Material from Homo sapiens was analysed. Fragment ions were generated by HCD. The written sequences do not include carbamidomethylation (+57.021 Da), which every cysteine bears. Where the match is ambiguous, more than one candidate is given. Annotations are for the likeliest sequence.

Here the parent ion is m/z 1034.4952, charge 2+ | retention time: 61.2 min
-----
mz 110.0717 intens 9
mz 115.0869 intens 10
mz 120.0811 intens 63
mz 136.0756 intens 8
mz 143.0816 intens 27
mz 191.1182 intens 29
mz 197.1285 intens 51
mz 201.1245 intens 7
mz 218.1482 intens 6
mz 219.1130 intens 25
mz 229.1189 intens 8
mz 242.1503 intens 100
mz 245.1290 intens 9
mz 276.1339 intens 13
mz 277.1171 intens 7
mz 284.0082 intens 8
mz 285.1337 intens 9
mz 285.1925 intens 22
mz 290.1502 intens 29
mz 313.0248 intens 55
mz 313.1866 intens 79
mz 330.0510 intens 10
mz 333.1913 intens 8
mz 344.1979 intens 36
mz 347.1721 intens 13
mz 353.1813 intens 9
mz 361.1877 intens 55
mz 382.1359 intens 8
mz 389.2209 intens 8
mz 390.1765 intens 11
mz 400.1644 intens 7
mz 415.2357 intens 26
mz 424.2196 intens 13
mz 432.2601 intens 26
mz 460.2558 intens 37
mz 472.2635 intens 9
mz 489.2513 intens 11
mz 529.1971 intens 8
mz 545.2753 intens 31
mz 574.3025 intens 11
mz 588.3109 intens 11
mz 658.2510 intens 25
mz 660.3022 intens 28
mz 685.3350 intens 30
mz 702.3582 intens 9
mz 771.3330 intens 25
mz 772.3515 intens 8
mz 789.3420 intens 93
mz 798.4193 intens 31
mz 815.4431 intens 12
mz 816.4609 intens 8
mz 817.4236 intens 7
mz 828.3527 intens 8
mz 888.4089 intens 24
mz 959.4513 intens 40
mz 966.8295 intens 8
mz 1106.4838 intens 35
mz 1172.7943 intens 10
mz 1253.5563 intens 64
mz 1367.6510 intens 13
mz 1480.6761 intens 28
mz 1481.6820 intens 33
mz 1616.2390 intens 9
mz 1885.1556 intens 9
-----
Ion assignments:
immonium H	110.07
a2	115.09
immonium F	120.08
b2	143.08
internal-AF-CO	191.12
internal-VE-CO	201.12
internal-AF	219.11
internal-VE	229.12
b3	242.15
internal-FQ	276.13
internal-FE	277.12
internal-HF	285.13
a4	285.19
b4	313.19
internal-AFQ	347.17
internal-EDH	382.14
internal-AVAF	389.22
internal-FQN	390.18
internal-DHF	400.16
a5	432.26
b5	460.26
y4	545.28
b6	588.31
y5	660.30
b7-NH3	685.34
b7	702.36
y6-H2O	771.33
y6	789.34
b8-NH3	798.42
b8	815.44
y7	888.41
y8	959.45
y9	1106.48
y10	1253.56
y12	1480.68
y12 isotope	1481.68
Rank 1: AAVAFQNLFM[+15.9949]AVEDHFEL (99%)
Formula: C95H138N22O28S
Mass error: -0.6 ppm
Share of listed intensity explained: 68%
Bonds covered: 13 of 17
Organism: Homo sapiens
Neutral mass: 2066.976 Da